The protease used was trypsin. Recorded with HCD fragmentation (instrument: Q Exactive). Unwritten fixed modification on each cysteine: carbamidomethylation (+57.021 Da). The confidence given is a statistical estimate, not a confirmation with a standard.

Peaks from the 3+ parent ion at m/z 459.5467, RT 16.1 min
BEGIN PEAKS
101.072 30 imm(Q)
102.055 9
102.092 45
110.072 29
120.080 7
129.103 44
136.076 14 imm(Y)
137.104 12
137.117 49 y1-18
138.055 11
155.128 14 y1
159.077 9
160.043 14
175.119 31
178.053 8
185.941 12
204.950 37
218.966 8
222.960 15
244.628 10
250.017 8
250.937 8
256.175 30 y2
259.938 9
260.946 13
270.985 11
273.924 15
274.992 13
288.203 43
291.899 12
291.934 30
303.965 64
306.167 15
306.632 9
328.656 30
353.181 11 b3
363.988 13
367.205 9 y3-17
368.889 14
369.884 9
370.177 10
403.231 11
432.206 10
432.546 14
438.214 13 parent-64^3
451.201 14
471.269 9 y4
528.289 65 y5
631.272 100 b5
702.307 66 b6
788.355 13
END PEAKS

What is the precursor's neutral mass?
Applying (m/z − 1.00728) × 3 yields 1375.618 Da.

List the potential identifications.
#1 AR[+10.0083]DYDAM[+15.9949]GSQTK[+8.0142] (secure)

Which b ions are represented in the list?
b3, b5 and b6.